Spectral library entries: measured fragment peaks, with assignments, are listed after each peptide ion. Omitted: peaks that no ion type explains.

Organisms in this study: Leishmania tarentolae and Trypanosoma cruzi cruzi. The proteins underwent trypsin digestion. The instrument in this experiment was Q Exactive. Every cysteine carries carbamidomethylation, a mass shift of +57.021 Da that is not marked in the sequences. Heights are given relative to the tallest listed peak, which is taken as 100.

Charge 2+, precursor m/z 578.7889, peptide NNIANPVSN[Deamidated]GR
86.097 = 35 [immonium L/I]
87.056 = 21 [a1]
112.087 = 4 [immonium R-17]
200.141 = 7 [internal-NI-28]
201.099 = 8 [a2]
212.068 = 28 [b2-17]
228.134 = 3 [internal-NI]
229.093 = 100 [b2]
232.141 = 29 [y2]
299.171 = 4 [internal-NIA]
314.182 = 4 [a3]
324.168 = 5 [b3-18]
325.151 = 9 [b3-17]
342.178 = 35 [b3]
347.170 = 4 [y3]
396.190 = 7 [b4-17]
413.213 = 4 [b4]
434.200 = 7 [y4]
630.322 = 49 [y6]
727.331 = 4 [y7-17]
744.366 = 34 [y7]
815.401 = 50 [y8]
928.484 = 10 [y9]
Reliability: 0.99

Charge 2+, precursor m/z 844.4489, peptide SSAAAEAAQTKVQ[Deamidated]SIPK
129.102 = 16 [y1-18]
147.113 = 17 [y1]
214.119 = 8 [internal-AAA]
226.155 = 10 [y2-18]
228.097 = 17 [b3-18]
244.165 = 100 [y2]
246.108 = 19 [b3]
272.122 = 10 [internal-AAE]
317.144 = 18 [b4]
370.172 = 9 [b5-18]
388.181 = 7 [b5]
499.215 = 14 [b6-18]
517.224 = 7 [b6]
573.314 = 11 [y5]
901.537 = 10 [y8]
1100.635 = 14 [y10]
1171.680 = 19 [y11]
1244.618 = 9 [b13]
1314.634 = 9 [b14-17]
1444.736 = 8 [b15]
Reliability: 0.95